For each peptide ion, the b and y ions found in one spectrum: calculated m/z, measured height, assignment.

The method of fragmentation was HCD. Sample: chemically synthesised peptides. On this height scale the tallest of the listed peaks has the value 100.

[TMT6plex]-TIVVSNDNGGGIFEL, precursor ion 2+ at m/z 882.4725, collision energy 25
	408.213 [40] y3
	543.370 [60] b3
	642.439 [100] b4
	958.541 [20] b7
	1072.584 [40] b8
	1243.648 [80] b11
	1356.732 [80] b12

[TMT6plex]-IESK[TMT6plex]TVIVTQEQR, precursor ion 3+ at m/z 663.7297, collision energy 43
	175.119 [74] y1
	303.178 [100] y2
	343.254 [37] b1
	432.220 [9] y3
	458.797 [23] b4^2+
	472.297 [34] b2
	509.321 [61] b5^2+
	558.855 [97] b6^2+
	560.279 [9] y4
	615.397 [77] b7^2+
	661.326 [20] y5
	664.931 [25] b8^2+
	715.455 [12] b9^2+
	759.446 [14] y11^2+
	760.395 [21] y6
	779.484 [5] b10^2+
	823.967 [9] y12^2+
	873.479 [21] y7
	908.035 [5] b12^2+
	972.547 [11] y8
	1017.634 [3] b5
	1073.595 [13] y9
	1116.703 [3] b6

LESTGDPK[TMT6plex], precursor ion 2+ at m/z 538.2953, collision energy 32
	243.134 [24] b2
	330.166 [5] b3
	373.716 [1] y5^2+
	376.276 [5] y1
	417.232 [3] y6^2+
	473.328 [100] y2
	588.355 [6] y3
	603.262 [2] b6
	645.377 [16] y4
	746.425 [9] y5
	833.457 [21] y6
	962.499 [1] y7

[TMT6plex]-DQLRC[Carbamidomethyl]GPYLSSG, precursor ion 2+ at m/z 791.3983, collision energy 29
	163.071 [12] y2
	250.103 [11] y3
	345.197 [63] b1
	363.187 [3] y4
	473.256 [13] b2
	480.250 [11] b6^2+
	528.777 [9] b7^2+
	586.340 [11] b3
	610.308 [64] b8^2+
	623.304 [5] y6
	666.850 [100] b9^2+
	680.325 [3] y7
	710.366 [67] b10^2+
	742.441 [8] b4
	753.882 [38] b11^2+
	840.356 [4] y8
	902.472 [3] b5
	959.493 [4] b6
	996.457 [6] y9
	1109.541 [6] y10
	1219.609 [7] b8
	1237.599 [23] y11
	1332.693 [2] b9

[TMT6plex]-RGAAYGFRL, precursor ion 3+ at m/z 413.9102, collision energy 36
	132.102 [10] y1
	193.639 [21] b1^2+
	222.150 [12] b2^2+
	257.669 [8] b3^2+
	288.203 [6] y2
	293.187 [13] b4^2+
	328.182 [2] y5^2+
	374.719 [28] b5^2+
	386.271 [3] b1
	403.230 [100] b6^2+
	435.271 [10] y3
	476.764 [32] b7^2+
	492.293 [85] y4
	514.330 [3] b3
	585.367 [6] b4
	655.356 [28] y5
	726.393 [9] y6
	748.430 [2] b5
	797.430 [3] y7
	805.452 [17] b6
	854.452 [5] y8
	952.520 [1] b7